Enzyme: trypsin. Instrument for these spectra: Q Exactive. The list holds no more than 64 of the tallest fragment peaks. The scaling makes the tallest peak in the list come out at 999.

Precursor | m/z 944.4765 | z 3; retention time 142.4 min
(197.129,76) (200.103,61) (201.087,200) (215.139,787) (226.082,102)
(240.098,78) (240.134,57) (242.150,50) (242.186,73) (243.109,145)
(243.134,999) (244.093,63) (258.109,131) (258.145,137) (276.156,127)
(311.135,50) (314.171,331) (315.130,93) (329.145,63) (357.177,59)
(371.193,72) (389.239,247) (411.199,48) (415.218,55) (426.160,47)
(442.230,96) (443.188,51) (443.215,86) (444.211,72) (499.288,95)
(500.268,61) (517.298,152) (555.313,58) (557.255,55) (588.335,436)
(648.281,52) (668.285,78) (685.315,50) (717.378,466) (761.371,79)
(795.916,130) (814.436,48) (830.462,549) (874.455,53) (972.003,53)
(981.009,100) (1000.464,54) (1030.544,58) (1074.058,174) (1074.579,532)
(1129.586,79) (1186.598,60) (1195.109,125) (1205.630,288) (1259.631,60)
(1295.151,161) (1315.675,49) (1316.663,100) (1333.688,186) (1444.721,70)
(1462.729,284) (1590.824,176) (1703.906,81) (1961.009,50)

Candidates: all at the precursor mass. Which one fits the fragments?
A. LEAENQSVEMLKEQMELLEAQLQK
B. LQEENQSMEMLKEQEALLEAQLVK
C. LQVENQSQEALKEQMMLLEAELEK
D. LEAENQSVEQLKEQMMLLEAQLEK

Option: D; peptide: LEAENQSVEQLKEQMMLLEAQLEK.

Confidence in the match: very strong, 99%
Peak assignments: 276.156 = y2+ +EK | 389.239 = y3+ +L | 517.298 = y4+ +Q | 588.335 = y5+ +A | 717.378 = y6+ +E | 830.462 = y7+ +L | 1074.579 = y9+ +ML | 1205.630 = y10+ +M | 1333.688 = y11+ +Q | 1462.729 = y12+ +E | 1590.824 = y13+ +K | 795.916 = y13++ | 1703.906 = y14+ +L | 1961.009 = y16+ +EQ | 981.009 = y16++ | 1030.544 = y17++ +V | 1074.058 = y18++ +S | 1195.109 = y20++ +NQ | 1259.631 = y21++ +E | 1295.151 = y22++ +A | 243.134 = b2+ +LE | 314.171 = b3+ +A | 443.215 = b4+ +E | 557.255 = b5+ +N | 685.315 = b6+ +Q | 1000.464 = b9+ +SVE | 258.145 = y2-H2O+ | 499.288 = y4-H2O+ | 500.268 = y4-NH3+ | 1315.675 = y11-H2O+ | 1316.663 = y11-NH3+ | 1444.721 = y12-H2O+ | 972.003 = y16-H2O++ | 1186.598 = y20-NH3++ | 668.285 = b6-NH3+ | 215.139 = a2+ | 415.218 = a4+ | 200.103 = int AQ | 201.087 = int EA | 226.082 = int EN-H2O | 240.098 = int EQ-H2O | 242.150 = int QL | 242.186 = int LK | 243.109 = int NQ | 244.093 = int EN | 258.109 = int EQ | 311.135 = int EAQ-H2O | 315.130 = int AEN | 329.145 = int EAQ | 357.177 = int VEQ | 371.193 = int EQL | 442.230 = int LEAQ | 443.188 = int AENQ | 444.211 = int QSVE